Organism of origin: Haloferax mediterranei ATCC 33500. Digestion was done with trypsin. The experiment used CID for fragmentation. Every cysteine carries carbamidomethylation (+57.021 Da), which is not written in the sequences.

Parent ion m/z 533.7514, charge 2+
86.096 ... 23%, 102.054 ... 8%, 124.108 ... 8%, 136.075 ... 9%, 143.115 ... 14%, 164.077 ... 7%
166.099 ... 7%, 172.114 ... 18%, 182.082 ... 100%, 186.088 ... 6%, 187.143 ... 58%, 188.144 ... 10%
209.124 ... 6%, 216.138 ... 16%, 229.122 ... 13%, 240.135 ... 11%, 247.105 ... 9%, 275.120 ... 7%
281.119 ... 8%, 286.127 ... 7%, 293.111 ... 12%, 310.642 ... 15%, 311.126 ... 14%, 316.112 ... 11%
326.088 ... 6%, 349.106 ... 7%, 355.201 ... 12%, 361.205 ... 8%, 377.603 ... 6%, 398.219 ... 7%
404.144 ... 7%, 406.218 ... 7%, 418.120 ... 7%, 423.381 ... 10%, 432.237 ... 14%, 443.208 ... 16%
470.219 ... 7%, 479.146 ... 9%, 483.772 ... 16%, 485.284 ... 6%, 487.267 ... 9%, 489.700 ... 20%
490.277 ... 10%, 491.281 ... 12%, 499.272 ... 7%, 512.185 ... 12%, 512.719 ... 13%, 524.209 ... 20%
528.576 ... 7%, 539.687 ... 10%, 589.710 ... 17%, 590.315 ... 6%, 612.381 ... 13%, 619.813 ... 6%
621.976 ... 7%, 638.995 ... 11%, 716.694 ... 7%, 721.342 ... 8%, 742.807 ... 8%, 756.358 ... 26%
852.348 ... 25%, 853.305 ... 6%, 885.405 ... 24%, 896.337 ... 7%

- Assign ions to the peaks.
  182.08 [y(1) +Y], 311.13 [y(2) +E], 852.35 [y(7)], 499.27 [b(4)], 756.36 [b(7) +AGE], 885.41 [b(8) +E], 443.21 [b(8)++], 293.11 [y(2)-H2O], 187.14 [a(2)], 316.11 [GEE internal], 398.22 [LFH internal], 86.10 [L/I immonium], 102.05 [E immonium], 136.08 [Y immonium]

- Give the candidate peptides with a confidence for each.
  {"TLFHAGEEY": "90%"}

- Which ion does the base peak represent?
  For m/z 182.082, the assignment is y(1): the last residue (Y), charge 1+.

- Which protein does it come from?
  Uncharacterized protein (C439_02697, M0J8A5), residues 41 to 49.

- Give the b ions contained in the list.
  b4, b7 and b8.